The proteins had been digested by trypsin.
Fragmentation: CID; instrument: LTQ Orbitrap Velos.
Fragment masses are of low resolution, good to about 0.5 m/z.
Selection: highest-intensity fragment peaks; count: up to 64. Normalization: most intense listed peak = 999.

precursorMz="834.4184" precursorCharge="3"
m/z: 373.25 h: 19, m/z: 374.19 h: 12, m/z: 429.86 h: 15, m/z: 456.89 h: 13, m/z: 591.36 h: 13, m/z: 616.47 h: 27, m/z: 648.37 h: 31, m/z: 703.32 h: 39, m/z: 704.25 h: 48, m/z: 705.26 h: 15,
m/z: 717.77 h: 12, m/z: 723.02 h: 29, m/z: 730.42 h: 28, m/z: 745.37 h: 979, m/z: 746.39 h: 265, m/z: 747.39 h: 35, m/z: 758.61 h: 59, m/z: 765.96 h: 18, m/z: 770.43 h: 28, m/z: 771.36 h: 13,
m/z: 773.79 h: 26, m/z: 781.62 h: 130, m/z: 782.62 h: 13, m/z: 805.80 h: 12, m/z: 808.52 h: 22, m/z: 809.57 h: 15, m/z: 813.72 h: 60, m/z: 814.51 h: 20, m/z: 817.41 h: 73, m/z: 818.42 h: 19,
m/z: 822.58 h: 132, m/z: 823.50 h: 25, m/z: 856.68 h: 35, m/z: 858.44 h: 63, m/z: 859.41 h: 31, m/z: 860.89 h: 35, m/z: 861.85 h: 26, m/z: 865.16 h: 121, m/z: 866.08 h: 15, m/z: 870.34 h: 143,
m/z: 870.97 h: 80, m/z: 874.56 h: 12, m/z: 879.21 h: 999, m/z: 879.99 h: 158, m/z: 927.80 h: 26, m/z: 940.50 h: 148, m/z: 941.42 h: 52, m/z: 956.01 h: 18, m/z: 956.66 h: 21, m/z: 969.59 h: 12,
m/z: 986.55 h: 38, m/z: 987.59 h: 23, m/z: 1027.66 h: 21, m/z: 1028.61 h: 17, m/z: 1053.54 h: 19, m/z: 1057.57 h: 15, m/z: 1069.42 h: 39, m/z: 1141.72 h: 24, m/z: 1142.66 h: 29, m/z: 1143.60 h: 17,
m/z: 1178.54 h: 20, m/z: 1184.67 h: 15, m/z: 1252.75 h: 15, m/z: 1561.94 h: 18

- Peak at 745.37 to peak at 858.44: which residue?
  The two peaks differ by 113.07; this matches leucine or isoleucine (L/I), residue mass 113.08.

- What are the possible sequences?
  GIDTTKNPIPFEMAQIPGPEM[Oxidation]AK
Estimated confidence: good
Next best: AVDTTKNPIPFEMAQIPGPEM[Oxidation]AK, speculative
Different peptides fit this precursor.

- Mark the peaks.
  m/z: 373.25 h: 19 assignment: unassigned, m/z: 374.19 h: 12 assignment: unassigned, m/z: 429.86 h: 15 assignment: unassigned, m/z: 456.89 h: 13 assignment: unassigned, m/z: 591.36 h: 13 assignment: unassigned, m/z: 616.47 h: 27 assignment: b6, m/z: 648.37 h: 31 assignment: y6, m/z: 703.32 h: 39 assignment: unassigned, m/z: 704.25 h: 48 assignment: unassigned, m/z: 705.26 h: 15 assignment: unassigned,
m/z: 717.77 h: 12 assignment: unassigned, m/z: 723.02 h: 29 assignment: b13^2, m/z: 730.42 h: 28 assignment: b7, m/z: 745.37 h: 979 assignment: y7, m/z: 746.39 h: 265 assignment: y7 13C, m/z: 747.39 h: 35 assignment: unassigned, m/z: 758.61 h: 59 assignment: b14^2, m/z: 765.96 h: 18 assignment: unassigned, m/z: 770.43 h: 28 assignment: unassigned, m/z: 771.36 h: 13 assignment: unassigned,
m/z: 773.79 h: 26 assignment: unassigned, m/z: 781.62 h: 130 assignment: y14^2, m/z: 782.62 h: 13 assignment: unassigned, m/z: 805.80 h: 12 assignment: unassigned, m/z: 808.52 h: 22 assignment: unassigned, m/z: 809.57 h: 15 assignment: unassigned, m/z: 813.72 h: 60 assignment: unassigned, m/z: 814.51 h: 20 assignment: unassigned, m/z: 817.41 h: 73 assignment: unassigned, m/z: 818.42 h: 19 assignment: unassigned,
m/z: 822.58 h: 132 assignment: b15^2, m/z: 823.50 h: 25 assignment: unassigned, m/z: 856.68 h: 35 assignment: unassigned, m/z: 858.44 h: 63 assignment: y8, m/z: 859.41 h: 31 assignment: y8 13C, m/z: 860.89 h: 35 assignment: unassigned, m/z: 861.85 h: 26 assignment: unassigned, m/z: 865.16 h: 121 assignment: unassigned, m/z: 866.08 h: 15 assignment: unassigned, m/z: 870.34 h: 143 assignment: b16-H2O^2 or b16-NH3^2,
m/z: 870.97 h: 80 assignment: unassigned, m/z: 874.56 h: 12 assignment: unassigned, m/z: 879.21 h: 999 assignment: b16^2, m/z: 879.99 h: 158 assignment: unassigned, m/z: 927.80 h: 26 assignment: unassigned, m/z: 940.50 h: 148 assignment: b9, m/z: 941.42 h: 52 assignment: b9 13C, m/z: 956.01 h: 18 assignment: unassigned, m/z: 956.66 h: 21 assignment: unassigned, m/z: 969.59 h: 12 assignment: unassigned,
m/z: 986.55 h: 38 assignment: y9, m/z: 987.59 h: 23 assignment: y9 13C, m/z: 1027.66 h: 21 assignment: unassigned, m/z: 1028.61 h: 17 assignment: unassigned, m/z: 1053.54 h: 19 assignment: unassigned, m/z: 1057.57 h: 15 assignment: unassigned, m/z: 1069.42 h: 39 assignment: unassigned, m/z: 1141.72 h: 24 assignment: unassigned, m/z: 1142.66 h: 29 assignment: b21^2, m/z: 1143.60 h: 17 assignment: unassigned,
m/z: 1178.54 h: 20 assignment: unassigned, m/z: 1184.67 h: 15 assignment: b11, m/z: 1252.75 h: 15 assignment: unassigned, m/z: 1561.94 h: 18 assignment: unassigned